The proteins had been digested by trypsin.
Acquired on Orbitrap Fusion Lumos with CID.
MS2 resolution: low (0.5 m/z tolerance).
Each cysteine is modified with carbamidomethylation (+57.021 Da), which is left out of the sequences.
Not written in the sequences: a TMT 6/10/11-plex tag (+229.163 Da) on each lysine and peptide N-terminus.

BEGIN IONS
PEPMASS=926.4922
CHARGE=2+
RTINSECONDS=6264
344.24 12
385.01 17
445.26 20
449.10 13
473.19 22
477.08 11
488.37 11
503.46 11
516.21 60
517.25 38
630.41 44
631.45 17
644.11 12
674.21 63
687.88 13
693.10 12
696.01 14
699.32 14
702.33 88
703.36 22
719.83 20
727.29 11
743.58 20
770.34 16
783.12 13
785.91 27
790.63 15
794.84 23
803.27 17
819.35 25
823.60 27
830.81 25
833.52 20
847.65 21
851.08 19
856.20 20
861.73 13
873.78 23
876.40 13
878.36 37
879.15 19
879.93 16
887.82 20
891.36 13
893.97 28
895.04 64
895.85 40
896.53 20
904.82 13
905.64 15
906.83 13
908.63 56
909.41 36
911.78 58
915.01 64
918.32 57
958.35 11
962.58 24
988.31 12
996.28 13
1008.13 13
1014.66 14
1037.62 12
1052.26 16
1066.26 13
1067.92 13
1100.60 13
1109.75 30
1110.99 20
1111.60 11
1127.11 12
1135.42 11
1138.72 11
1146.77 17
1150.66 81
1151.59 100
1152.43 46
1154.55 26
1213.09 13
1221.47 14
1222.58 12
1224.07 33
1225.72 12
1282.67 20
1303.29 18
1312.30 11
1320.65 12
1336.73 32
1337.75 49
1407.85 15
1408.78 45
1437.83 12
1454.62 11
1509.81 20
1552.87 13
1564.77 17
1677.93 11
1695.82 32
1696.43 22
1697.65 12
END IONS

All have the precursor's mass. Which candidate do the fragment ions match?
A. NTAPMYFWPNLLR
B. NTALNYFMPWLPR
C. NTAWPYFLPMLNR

Best fit: C
Matching the b and y ions to the spectrum gives 9 for A, 11 for B and 13 for C.

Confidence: 0.99
Ions assigned: 344.24 [b1], 445.26 [b2], 488.37 [a3], 516.21 [b3], 630.41 [y5], 631.45 [y5 isotope], 702.33 [b4], 703.36 [b4 isotope], 743.58 [y6], 962.58 [b6], 1109.75 [b7], 1150.66 [y9], 1336.73 [y10], 1407.85 [y11], 1677.93 [b12]